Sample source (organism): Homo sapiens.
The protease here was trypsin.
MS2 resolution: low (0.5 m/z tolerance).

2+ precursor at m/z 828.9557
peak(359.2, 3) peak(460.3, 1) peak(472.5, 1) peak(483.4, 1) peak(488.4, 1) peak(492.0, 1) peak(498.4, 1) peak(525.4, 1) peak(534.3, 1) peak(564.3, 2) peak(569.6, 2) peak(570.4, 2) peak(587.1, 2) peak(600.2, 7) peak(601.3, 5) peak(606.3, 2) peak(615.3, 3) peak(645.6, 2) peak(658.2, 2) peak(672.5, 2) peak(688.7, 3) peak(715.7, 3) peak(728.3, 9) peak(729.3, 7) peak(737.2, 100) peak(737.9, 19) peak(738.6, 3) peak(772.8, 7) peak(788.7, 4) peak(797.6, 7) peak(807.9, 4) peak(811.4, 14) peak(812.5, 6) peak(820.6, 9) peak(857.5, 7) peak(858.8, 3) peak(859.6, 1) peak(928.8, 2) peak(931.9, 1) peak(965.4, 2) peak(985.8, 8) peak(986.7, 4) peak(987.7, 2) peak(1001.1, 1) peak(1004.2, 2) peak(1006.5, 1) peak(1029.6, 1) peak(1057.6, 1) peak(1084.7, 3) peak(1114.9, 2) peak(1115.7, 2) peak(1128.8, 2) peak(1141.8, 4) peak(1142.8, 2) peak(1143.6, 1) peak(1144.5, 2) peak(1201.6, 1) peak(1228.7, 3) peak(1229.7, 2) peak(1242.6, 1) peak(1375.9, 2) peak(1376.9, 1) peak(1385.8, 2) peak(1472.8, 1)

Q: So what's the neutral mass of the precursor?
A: First m/z − 1.00728, then × 2: 1655.897 Da.

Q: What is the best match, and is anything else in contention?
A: LAPFSGVKQEQLSPR, probability 99%

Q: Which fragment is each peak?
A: 359.2 [y3], 600.2 [y5], 672.5 [b7], 688.7 [y12^2], 728.3 [y13-H2O^2 or y13-NH3^2], 737.2 [y13^2], 857.5 [y7], 928.8 [b9], 985.8 [y8], 986.7 [y8+i], 1084.7 [y9], 1141.8 [y10], 1142.8 [y10+i], 1228.7 [y11], 1229.7 [y11+i], 1375.9 [y12], 1376.9 [y12+i]

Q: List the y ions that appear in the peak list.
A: y3, y5, y7, y8, y9, y10, y11, y12 and y13.